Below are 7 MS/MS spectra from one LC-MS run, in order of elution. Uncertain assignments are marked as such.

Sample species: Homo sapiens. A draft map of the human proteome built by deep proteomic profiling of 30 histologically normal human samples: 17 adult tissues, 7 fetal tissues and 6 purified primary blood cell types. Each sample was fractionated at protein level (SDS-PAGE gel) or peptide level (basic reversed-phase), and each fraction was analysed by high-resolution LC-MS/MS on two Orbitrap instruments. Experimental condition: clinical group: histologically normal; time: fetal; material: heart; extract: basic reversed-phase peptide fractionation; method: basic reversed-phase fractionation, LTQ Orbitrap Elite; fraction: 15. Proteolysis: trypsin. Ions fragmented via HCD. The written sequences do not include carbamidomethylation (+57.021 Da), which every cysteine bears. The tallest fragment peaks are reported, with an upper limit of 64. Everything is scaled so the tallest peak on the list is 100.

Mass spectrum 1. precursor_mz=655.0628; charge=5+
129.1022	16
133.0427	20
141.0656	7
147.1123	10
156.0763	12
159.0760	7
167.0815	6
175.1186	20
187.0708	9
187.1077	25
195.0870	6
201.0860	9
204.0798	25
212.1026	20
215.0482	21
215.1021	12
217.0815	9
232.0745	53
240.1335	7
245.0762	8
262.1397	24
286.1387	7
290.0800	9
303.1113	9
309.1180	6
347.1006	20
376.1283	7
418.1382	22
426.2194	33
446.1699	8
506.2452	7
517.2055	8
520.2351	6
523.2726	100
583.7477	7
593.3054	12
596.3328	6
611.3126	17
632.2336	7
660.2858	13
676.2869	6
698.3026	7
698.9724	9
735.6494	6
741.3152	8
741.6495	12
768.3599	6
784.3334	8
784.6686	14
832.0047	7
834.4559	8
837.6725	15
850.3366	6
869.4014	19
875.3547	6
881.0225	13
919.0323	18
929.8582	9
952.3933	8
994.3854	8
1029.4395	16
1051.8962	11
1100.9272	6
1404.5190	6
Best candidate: ACADVDECEENPRVCDQGHCTNMPGGHR - almost certain
What each peak is:
* 133.0427 = imm. C(cam)
* 159.0760 = internal-AD-CO
* 175.1186 = y1
* 187.0708 = internal-AD
* 187.1077 = internal-DV-CO
* 195.0870 = internal-GH
* 204.0798 = a2
* 212.1026 = internal-NP
* 215.1021 = internal-DV
* 217.0815 = internal-DE-CO
* 232.0745 = b2
* 245.0762 = internal-DE
* 262.1397 = y5^2
* 286.1387 = internal-ADV
* 290.0800 = internal-EC
* 303.1113 = b3
* 347.1006 = internal-CAD
* 376.1283 = internal-CTN
* 418.1382 = b4
* 426.2194 = y4
* 446.1699 = internal-CADV
* 506.2452 = y5-NH3
* 517.2055 = b5
* 523.2726 = y5
* 583.7477 = y10^2
* 632.2336 = b6
* 660.2858 = y17^3
* 676.2869 = y12^2
* 698.3026 = y18^3
* 741.3152 = y19^3
* 741.6495 = y19^3 M+1
* 768.3599 = y7
* 784.3334 = y20^3
* 784.6686 = y20^3 M+1
* 837.6725 = y21^3
* 869.4014 = y8
* 919.0323 = y23^3
* 1029.4395 = y9

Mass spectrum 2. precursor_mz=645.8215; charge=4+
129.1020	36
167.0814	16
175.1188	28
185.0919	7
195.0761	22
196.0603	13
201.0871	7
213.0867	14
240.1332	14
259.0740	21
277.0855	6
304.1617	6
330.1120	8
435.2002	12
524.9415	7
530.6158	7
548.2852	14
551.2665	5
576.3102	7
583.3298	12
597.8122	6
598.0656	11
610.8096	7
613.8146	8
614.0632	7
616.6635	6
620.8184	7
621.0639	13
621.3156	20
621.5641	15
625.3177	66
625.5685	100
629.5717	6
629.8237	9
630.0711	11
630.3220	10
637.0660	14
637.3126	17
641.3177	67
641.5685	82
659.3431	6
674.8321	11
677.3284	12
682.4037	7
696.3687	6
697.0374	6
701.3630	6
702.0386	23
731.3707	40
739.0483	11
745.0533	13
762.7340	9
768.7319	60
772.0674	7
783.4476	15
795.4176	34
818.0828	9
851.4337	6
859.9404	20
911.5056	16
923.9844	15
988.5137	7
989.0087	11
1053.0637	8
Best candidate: EM(+15.99)AEKEKEKIEREKEELMER - almost certain
What each peak is:
* 175.1188 = y1
* 201.0871 = internal-AE
* 213.0867 = b2-CH4SO
* 259.0740 = b2-H2O
* 277.0855 = b2
* 304.1617 = y2
* 330.1120 = b3-H2O
* 435.2002 = y3
* 530.6158 = y12^3
* 548.2852 = y4
* 551.2665 = b9-H2O^2
* 629.8237 = parent-CH4SO^4
* 630.0711 = parent-CH4SO^4 M+1
* 630.3220 = parent-CH4SO^4 M+2
* 641.3177 = parent-H2O^4
* 641.5685 = parent-NH3^4
* 659.3431 = y15^3
* 674.8321 = y10^2
* 677.3284 = y5
* 702.0386 = y16^3
* 731.3707 = y11^2
* 745.0533 = y17^3
* 768.7319 = y18^3
* 795.4176 = y12^2
* 851.4337 = y13-NH3^2
* 859.9404 = y13^2
* 923.9844 = y14^2
* 988.5137 = y15^2
* 989.0087 = y15^2 M+1

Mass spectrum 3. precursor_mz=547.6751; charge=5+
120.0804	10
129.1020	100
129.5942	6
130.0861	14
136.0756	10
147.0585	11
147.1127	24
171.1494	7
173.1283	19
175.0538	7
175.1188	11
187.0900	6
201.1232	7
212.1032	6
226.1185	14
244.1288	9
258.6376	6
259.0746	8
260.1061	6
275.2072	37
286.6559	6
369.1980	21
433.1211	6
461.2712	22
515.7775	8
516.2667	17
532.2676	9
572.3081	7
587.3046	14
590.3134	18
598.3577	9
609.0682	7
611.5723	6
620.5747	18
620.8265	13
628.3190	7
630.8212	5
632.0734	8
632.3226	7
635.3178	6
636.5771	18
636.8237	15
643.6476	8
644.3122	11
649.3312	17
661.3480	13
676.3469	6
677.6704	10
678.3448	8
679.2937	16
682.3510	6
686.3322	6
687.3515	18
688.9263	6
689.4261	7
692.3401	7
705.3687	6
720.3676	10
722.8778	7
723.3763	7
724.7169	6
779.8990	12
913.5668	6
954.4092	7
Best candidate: (+43.01)-MQM(+15.99)LKLDKENAIDRAEQAEADKK - about even; (+43.01)-M(+15.99)QMLKLDKENAIDRAEQAEADKK - less likely; (+43.01)-M(+15.99)QMLKLDKENALDRAEQAEADKK - less likely
What each peak is (first sequence):
* 129.1020 = y1-H2O
* 129.5942 = y2-NH3^2
* 130.0861 = y1-NH3
* 147.0585 = a1
* 147.1127 = y1
* 175.0538 = b1
* 275.2072 = y2
* 286.6559 = y5-H2O^2
* 433.1211 = b3-NH3
* 461.2712 = y4
* 572.3081 = y5-H2O
* 590.3134 = y5
* 630.8212 = y11^2
* 644.3122 = y17^3
* 649.3312 = b16^3
* 661.3480 = y6
* 678.3448 = y12-H2O^2
* 687.3515 = y12^2
* 722.8778 = y13^2
* 723.3763 = y13^2 M+1
* 724.7169 = y19^3
* 779.8990 = y14^2

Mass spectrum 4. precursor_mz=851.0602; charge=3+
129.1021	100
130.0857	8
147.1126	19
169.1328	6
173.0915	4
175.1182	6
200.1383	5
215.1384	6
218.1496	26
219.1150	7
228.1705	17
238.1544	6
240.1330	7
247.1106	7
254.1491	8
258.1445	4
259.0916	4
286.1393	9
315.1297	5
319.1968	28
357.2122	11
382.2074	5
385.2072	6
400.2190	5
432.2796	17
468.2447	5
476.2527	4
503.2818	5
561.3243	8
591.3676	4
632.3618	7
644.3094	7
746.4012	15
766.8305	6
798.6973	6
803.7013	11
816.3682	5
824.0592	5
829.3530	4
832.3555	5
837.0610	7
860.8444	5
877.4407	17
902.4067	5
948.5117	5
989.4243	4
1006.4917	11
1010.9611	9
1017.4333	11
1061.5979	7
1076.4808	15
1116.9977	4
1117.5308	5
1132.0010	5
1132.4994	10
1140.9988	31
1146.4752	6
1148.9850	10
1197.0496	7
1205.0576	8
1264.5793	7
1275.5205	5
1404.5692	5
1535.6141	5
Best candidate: (+43.01)-VKEMNERLEDEEEMNAELTAK - almost certain
What each peak is:
* 129.1021 = y1-H2O
* 130.0857 = y1-NH3
* 147.1126 = y1
* 173.0915 = internal-TA
* 200.1383 = y2-H2O
* 215.1384 = internal-LT
* 218.1496 = y2
* 240.1330 = internal-KE-H2O
* 254.1491 = b2-NH3
* 258.1445 = internal-KE
* 259.0916 = internal-EE
* 315.1297 = internal-NAE
* 319.1968 = y3
* 382.2074 = b3-H2O
* 400.2190 = b3
* 432.2796 = y4
* 561.3243 = y5
* 632.3618 = y6
* 644.3094 = b10^2
* 746.4012 = y7
* 803.7013 = y20^3
* 829.3530 = b13-NH3^2
* 877.4407 = y8
* 1006.4917 = y9
* 1010.9611 = y17^2
* 1076.4808 = y18^2
* 1116.9977 = b18^2
* 1117.5308 = y10-H2O
* 1132.0010 = y19-H2O^2
* 1132.4994 = y19-NH3^2
* 1140.9988 = y19^2
* 1205.0576 = y20^2
* 1264.5793 = y11

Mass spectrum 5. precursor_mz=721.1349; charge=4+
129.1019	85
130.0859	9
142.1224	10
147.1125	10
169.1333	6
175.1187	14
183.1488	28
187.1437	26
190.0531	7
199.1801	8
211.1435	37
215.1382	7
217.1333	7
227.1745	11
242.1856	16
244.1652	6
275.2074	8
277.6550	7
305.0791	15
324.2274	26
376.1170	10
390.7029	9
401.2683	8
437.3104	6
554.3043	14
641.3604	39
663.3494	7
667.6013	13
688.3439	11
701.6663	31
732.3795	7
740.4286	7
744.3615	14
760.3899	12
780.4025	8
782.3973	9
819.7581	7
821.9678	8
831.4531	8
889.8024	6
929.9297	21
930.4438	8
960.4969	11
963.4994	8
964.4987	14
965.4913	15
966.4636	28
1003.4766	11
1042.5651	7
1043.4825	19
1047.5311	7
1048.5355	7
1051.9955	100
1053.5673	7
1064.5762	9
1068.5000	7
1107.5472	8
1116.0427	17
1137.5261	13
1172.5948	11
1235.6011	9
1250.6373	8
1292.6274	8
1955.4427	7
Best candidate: LTPLILKPFGNSISRYN(+0.98)GEPEHIER - highly likely; LTPLILKPFGN(+0.98)SISRYNGEPEHIER - less likely
What each peak is (first sequence):
* 175.1187 = y1
* 187.1437 = a2
* 215.1382 = b2
* 277.6550 = y4^2
* 324.2274 = internal-PLI
* 390.7029 = y6^2
* 437.3104 = internal-PLIL
* 554.3043 = y4
* 667.6013 = y23^4
* 701.6663 = y18^3
* 780.4025 = y6
* 819.7581 = y21^3
* 889.8024 = y23^3
* 929.9297 = y16^2
* 966.4636 = y8
* 1003.4766 = y17^2
* 1042.5651 = b19-H2O^2
* 1043.4825 = y18-NH3^2
* 1051.9955 = y18^2
* 1107.5472 = y19-NH3^2
* 1116.0427 = y19^2
* 1172.5948 = y20^2

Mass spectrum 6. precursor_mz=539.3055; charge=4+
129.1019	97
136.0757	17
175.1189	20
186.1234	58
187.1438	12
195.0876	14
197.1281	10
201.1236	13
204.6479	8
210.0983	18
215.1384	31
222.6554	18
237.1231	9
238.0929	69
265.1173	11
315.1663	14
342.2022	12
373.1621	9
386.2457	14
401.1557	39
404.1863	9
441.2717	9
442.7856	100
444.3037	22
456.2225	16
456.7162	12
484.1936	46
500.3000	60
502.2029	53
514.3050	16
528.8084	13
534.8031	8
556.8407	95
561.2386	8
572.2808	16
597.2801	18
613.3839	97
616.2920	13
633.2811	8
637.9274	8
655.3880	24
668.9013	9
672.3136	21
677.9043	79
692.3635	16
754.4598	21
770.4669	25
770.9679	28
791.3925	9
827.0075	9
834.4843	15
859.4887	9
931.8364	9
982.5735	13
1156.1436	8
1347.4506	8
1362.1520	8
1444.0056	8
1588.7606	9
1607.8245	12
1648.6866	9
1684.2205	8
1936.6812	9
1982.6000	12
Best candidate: (+43.01)-GHYTIGKEIIDLVLDRIR - almost certain
What each peak is:
* 136.0757 = imm. Y
* 175.1189 = y1
* 186.1234 = internal-GK
* 187.1438 = internal-TI-CO
* 197.1281 = internal-TI-H2O
* 210.0983 = a2
* 215.1384 = internal-TI
* 222.6554 = y3^2
* 237.1231 = internal-YT-CO
* 238.0929 = b2
* 265.1173 = internal-YT
* 315.1663 = internal-GKE
* 342.2022 = internal-IID
* 373.1621 = a3
* 386.2457 = y6^2
* 401.1557 = b3
* 441.2717 = internal-IDLV
* 442.7856 = y7^2
* 444.3037 = y3
* 456.2225 = b8-H2O^2
* 456.7162 = b8-NH3^2
* 484.1936 = b4-H2O
* 500.3000 = y8^2
* 502.2029 = b4
* 534.8031 = parent-H2O^4
* 556.8407 = y9^2
* 597.2801 = b5-H2O
* 613.3839 = y10^2
* 655.3880 = y5-NH3
* 668.9013 = y11-H2O^2
* 672.3136 = b6
* 677.9043 = y11^2
* 692.3635 = b12^2
* 754.4598 = y6-NH3
* 770.4669 = y13^2
* 770.9679 = y13^2 M+1
* 827.0075 = y14^2
* 982.5735 = y8-NH3

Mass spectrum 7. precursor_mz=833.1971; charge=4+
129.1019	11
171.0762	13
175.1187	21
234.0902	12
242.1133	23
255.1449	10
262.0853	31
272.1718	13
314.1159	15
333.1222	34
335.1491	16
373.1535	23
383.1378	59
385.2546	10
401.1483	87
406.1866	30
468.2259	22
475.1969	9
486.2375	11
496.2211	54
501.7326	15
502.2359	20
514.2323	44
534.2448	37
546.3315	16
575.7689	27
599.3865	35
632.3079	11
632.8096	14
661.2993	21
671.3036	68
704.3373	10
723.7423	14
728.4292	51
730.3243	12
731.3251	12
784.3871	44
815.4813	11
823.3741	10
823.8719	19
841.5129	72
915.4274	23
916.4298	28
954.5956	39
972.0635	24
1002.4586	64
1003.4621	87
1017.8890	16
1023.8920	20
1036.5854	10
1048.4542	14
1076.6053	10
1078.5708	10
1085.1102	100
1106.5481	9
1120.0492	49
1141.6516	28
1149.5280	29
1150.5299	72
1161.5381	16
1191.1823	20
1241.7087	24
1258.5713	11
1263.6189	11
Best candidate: TCAYTNHTVLPEALERWPVHLLETLLPR - highly likely
What each peak is:
* 175.1187 = y1
* 234.0902 = a2
* 255.1449 = y2-NH3
* 262.0853 = b2
* 272.1718 = y2
* 333.1222 = b3
* 385.2546 = y3
* 475.1969 = b8^2
* 546.3315 = y9^2
* 599.3865 = y5
* 723.7423 = y18^3
* 728.4292 = y6
* 815.4813 = y13^2
* 841.5129 = y7
* 954.5956 = y8
* 972.0635 = y16^2
* 1036.5854 = y17^2
* 1048.4542 = b9
* 1076.6053 = y18-NH3^2
* 1085.1102 = y18^2
* 1120.0492 = b19^2
* 1141.6516 = y19^2
* 1161.5381 = b10
* 1191.1823 = y20^2
* 1241.7087 = y21^2